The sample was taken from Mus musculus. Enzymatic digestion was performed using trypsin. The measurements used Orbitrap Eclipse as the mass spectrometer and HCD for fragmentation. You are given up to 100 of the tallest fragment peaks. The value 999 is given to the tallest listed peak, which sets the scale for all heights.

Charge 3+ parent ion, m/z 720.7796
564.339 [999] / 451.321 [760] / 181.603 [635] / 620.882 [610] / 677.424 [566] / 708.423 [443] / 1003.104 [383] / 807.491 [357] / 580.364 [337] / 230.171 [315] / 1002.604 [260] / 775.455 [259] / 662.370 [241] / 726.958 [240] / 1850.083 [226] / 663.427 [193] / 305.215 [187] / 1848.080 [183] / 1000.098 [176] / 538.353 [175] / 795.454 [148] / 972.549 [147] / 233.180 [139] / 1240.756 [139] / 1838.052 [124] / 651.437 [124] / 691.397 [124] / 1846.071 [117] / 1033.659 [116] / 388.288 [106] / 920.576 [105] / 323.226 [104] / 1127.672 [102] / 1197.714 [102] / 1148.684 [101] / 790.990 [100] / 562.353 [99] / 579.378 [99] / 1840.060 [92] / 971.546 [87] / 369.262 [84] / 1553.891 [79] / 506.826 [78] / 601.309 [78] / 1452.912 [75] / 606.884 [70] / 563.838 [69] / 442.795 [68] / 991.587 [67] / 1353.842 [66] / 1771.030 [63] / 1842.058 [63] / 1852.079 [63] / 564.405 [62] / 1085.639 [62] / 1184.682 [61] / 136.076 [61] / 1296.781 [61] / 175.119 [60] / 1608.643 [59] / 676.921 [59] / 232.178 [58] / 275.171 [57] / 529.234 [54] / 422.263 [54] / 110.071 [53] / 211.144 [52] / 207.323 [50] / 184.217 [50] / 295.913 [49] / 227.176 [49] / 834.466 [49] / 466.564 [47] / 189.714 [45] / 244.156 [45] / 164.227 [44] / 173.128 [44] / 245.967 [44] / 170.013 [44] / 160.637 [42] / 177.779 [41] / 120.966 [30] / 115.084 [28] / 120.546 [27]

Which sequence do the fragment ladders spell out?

The precursor has m/z 720.7796 and charge 3+, which gives a neutral mass of 2159.317 Da.

Stepping through the y ions from the C-terminus, beginning from water plus a proton (19.018):
y1 451.321: +432.303 = K(+304.21)
y2 580.364: +129.043 = E
y3 708.423: +128.059 = Q
y4 807.491: +99.068 = V
y5 920.576: +113.085 = L/I
y6 1033.659: +113.083 = L/I
y7 1148.684: +115.025 = D
From the final y ion to the full peptide (MH+): 1011.64 = a gap that this step does not resolve

The b ladder begins at 1.007 (a proton) and is read from the N-terminus:
b(n) 1127.672: +1126.665 = a gap that this step does not resolve
b(n) 1240.756: +113.084 = L/I
b(n) 1353.842: +113.086 = L/I
b(n) 1452.912: +99.070 = V
Step from the final b ion to the whole peptide (MH+ - H2O): 689.40 = a gap that this step does not resolve

These singly charged ions give only part of the sequence: [gap 1011.64]DLLVQEK[TMTpro]. Mass does not tell L from I, so L stands for either.

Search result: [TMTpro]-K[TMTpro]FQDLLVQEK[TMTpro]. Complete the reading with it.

1011.64 = [TMTpro]-K[TMTpro]FQ (calculated 1011.636)
Peptide mass: 2159.314 Da (calculated).

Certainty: 0.99
Identified fragments: 451.321: y1, 580.364: y2, 708.423: y3, 807.491: y4, 920.576: y5, 1033.659: y6, 1148.684: y7, 369.262: b1 2+, 442.795: b2 2+, 506.826: b3 2+, 1127.672: b4, 564.339: b4 2+, 1240.756: b5, 620.882: b5 2+, 1353.842: b6, 677.424: b6 2+, 1452.912: b7, 726.958: b7 2+, 790.990: b8 2+, 562.353: y2-H2O, 691.397: y3-NH3, 227.176: LL internal, 305.215: whole tag